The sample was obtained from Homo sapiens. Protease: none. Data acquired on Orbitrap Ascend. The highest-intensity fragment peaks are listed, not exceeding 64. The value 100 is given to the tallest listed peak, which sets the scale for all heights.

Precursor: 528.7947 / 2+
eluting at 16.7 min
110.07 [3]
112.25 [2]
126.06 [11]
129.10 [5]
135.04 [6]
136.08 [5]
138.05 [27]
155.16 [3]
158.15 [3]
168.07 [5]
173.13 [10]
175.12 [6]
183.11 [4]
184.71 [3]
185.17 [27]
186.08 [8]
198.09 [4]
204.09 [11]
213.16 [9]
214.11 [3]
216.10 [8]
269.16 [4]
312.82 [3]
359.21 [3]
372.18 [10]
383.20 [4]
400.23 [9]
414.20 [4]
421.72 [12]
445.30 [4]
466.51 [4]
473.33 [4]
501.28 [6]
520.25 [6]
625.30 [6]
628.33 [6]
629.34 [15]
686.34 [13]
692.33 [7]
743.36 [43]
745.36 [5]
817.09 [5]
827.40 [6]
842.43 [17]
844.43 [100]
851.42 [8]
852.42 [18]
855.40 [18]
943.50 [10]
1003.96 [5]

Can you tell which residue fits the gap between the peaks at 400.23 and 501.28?
A residue mass of 101.05, that of threonine (T), matches the observed gap of 101.05.

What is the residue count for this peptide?
The peptide is 9 residues long.

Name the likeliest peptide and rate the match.
IVSQQTPQR
Reliability: confident
Other candidates: nothing close

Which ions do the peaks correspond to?
y1 (175.12) | a2 (185.17) | b2 (213.16) | y3-NH3 (383.20) | y3 (400.23) | y7-NH3^2+ (414.20) | y4 (501.28) | y5 (629.34) | y7-NH3 (827.40) | y7 (844.43) | y8 (943.50)

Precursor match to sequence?
Computed m/z 528.7935, giving +2.4 ppm error.